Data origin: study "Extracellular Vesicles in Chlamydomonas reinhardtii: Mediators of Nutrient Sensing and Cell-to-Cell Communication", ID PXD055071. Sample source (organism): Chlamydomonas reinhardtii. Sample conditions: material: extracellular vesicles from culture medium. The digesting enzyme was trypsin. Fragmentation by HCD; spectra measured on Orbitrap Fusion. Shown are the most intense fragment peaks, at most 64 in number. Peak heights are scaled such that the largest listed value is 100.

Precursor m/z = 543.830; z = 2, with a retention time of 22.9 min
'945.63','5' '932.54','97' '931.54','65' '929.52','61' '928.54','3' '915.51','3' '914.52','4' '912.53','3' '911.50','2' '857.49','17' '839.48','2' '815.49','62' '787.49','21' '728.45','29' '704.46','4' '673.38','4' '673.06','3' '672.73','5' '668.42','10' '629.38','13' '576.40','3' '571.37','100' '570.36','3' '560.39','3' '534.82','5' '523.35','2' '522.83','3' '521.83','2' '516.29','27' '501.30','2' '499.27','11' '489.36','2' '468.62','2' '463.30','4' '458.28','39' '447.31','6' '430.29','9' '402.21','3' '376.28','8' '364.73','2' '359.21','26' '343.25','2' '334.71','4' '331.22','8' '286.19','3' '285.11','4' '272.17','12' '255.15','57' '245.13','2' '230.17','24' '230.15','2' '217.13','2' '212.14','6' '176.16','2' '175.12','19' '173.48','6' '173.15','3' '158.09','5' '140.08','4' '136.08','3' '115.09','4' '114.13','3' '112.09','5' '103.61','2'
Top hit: [TMT6plex]-EVIPFPR - very strong
Intensity explained: 57%
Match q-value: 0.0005
Protein match: asparagine--tRNA ligase (CHLRE_03g193800v5, A0A2K3DYJ4)
Organism: Chlamydomonas reinhardtii
Measured neutral mass: 1085.645 Da
Order not fixed by the main ion series: none
Peak labels:
ion	m/z
y_1	175.12
y_2	272.17
y_4	516.29
y_5	629.38
y_6	728.45
b_1	359.21
b_2	458.28
b_3	571.37
b_4	668.42
b_5	815.49
y_1-NH3	158.09
y_2-NH3	255.15
y_3-NH3	402.21
y_4-NH3	499.27
a_1	331.22
a_2	430.29
a_5	787.49
parent-H2O²⁺	534.82
internal-PF-CO	217.13
internal-PF	245.13
Imm-R-NH3	112.09
cleaved tag	230.17